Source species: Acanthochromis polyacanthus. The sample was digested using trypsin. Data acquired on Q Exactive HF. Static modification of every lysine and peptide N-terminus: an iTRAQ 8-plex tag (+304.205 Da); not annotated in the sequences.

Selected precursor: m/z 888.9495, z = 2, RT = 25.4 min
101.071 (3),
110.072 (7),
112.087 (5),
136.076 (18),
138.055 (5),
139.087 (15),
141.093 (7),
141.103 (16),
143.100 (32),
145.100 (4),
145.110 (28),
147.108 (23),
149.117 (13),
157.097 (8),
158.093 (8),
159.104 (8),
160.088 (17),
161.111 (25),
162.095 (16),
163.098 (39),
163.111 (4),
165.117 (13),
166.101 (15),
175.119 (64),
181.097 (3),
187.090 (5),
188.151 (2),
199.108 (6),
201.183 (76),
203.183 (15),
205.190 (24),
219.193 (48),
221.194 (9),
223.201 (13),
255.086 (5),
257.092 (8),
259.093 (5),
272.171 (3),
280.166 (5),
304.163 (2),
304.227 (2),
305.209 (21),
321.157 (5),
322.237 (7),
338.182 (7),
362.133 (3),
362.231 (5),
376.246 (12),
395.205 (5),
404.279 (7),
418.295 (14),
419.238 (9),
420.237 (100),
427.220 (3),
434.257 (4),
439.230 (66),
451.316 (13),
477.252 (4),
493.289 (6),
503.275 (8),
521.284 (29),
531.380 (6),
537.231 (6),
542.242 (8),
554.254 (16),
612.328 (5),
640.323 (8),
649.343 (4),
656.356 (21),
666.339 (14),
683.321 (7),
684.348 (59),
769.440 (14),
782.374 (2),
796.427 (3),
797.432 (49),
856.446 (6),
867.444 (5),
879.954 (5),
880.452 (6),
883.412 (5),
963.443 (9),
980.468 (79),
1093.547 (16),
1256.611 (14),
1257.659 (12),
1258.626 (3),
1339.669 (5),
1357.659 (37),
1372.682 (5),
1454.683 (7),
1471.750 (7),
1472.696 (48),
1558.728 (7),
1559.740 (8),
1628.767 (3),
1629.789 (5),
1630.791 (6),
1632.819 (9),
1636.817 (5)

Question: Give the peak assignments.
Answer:
b1	420.237
y8	980.468
y3	439.230
y1	175.119
b3	684.348
b4	797.432
y11	1357.659
b2	521.284
intact tag	305.209
a3	656.356
immonium Y	136.076
y4	554.254
y9	1093.547
a4	769.440
b3-18	666.339
y10	1256.611
y8-17	963.443
y1-17	158.093
internal-PTVED	542.242
b2-18	503.275
y2	338.182
precursor-18(2+) M+1	880.452
y4-17	537.231
internal-PT	199.108
a2	493.289
y11-18	1339.669
precursor-18(2+)	879.954
immonium R-17	112.087
y7	883.412
y2-17	321.157
internal-PT-18	181.097
internal-PTVE	427.220
y6	782.374

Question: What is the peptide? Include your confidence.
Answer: DTYIPTVEDTYR
Match probability: 99%
Also possible: none in contention

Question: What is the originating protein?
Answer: DIRAS family GTPase 1 (A0A3Q1FUL7), residues 76 to 87 (other genes whose proteins hold it: 1).

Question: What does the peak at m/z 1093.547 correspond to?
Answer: m/z 1093.547, ion y9, the last 9 residues (IPTVEDTYR), charge 1+.

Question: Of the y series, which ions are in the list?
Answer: y1, y2, y3, y4, y6, y7, y8, y9, y10 and y11.